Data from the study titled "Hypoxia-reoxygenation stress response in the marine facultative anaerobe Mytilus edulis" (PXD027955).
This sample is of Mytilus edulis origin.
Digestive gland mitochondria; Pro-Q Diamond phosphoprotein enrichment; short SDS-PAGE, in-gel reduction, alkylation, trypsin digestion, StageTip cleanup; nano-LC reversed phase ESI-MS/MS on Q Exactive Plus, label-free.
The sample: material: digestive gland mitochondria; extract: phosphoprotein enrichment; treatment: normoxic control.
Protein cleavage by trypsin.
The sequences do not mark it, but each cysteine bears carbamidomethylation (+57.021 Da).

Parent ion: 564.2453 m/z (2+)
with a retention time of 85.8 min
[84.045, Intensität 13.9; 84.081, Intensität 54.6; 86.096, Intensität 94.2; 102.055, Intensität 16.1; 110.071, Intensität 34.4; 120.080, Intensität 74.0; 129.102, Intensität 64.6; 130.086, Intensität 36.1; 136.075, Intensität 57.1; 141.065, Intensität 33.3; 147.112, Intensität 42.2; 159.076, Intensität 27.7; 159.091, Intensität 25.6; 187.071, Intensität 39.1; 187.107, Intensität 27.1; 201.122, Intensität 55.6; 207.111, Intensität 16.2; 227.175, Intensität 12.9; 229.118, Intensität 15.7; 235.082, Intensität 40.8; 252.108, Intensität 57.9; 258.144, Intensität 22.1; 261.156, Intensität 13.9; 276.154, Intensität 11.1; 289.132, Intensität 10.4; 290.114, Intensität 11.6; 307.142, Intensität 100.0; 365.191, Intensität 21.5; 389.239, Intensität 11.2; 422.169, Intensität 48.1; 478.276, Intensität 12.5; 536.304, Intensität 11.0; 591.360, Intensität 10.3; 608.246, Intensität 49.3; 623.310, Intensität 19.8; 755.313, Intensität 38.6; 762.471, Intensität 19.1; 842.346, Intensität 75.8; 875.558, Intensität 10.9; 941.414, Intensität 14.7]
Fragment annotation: y1 = 147.112, y2 = 307.142, y3 = 422.169, y4 = 608.246, y5 = 755.313, y6 = 842.346, y7 = 941.414, b2 = 187.071, y1-H2O = 129.102, y1-NH3 = 130.086, y2-H2O = 289.132, y2-NH3 = 290.114, a2 = 159.076, a3 = 258.144, internal VS = 187.107, imm K-NH3 = 84.081, imm F = 120.080, imm W = 159.091
Putative peptide: ADVSFWDCK - firm
Modifications: only the fixed ones; Elemental formula: C50H70N12O16S; Calculated monoisotopic mass: 1126.4753 Da; Source protein: ATPeF0F (MEDL_62104, A0A8S3V6D8); Protein positions: 120-128; Taxon: Mytilus edulis; Precursor neutral mass: 1126.476 Da; Stretches of unproven order: A1-D2
Further peaks fit a co-eluting peptide: NHILLFLEK/2 at m/z 563.83, with b2 = 252.108, y2 = 276.154, b3 = 365.191, y3 = 389.239, b4 = 478.276, y4 = 536.304, b5 = 591.360, y6 = 762.471, y7 = 875.558